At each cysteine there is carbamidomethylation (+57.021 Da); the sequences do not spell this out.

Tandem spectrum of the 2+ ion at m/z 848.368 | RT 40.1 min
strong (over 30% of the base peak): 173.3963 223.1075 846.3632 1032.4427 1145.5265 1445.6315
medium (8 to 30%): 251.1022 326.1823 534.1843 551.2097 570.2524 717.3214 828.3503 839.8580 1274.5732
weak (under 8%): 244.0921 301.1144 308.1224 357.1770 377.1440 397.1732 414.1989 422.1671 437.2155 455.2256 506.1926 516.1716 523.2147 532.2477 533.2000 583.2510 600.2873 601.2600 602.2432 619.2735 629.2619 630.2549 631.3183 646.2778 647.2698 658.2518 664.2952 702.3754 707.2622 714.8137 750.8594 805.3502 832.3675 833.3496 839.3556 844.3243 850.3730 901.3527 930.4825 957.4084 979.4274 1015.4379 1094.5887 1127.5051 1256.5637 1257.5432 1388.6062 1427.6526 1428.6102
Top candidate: SYGNELWEFDEHGL (0.99)
PTMs: none | Formula: C77H102N18O26 | Calculated monoisotopic mass: 1694.7213 Da | Intensity explained: 77% | Protein: SnoaL-like domain protein (FEAC_10700, A0A0D8FV33) | Residues: 104-117
Identified fragments: y8 1032.4427; y7 846.3632; y9 1145.5265; a2 223.1075; y12 1445.6315; y6 717.3214; y10 1274.5732; y5 570.2524; y3 326.1823; b5 551.2097; b2 251.1022; b5-NH3 534.1843; precursor-NH3²⁺ 839.8580; y7-H2O 828.3503; y11 1388.6062; b5-H2O 533.2000; b6 664.2952; b6-NH3 647.2698; internal GNE 301.1144; y4 455.2256; b6-H2O 646.2778; b7 850.3730; y10-H2O 1256.5637; b3 308.1224; b4 422.1671; b7-NH3 833.3496; precursor-H2O²⁺ 839.3556; y12-NH3 1428.6102; internal GNEL 414.1989; b7-H2O 832.3675; y12-NH3²⁺ 714.8137; internal NEL 357.1770; y4-H2O 437.2155; internal NE 244.0921; a5 523.2147

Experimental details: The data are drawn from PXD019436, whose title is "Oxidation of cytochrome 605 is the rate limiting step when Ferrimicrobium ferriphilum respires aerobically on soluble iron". Material from Ferrimicrobium acidiphilum DSM 19497 was analysed. The sample: run type: fraction series; strain: DSM 19497; material: cells; fraction: basic reverse phase fraction 07. Digestion: trypsin. The spectra come from Orbitrap Fusion, and fragmentation was by HCD.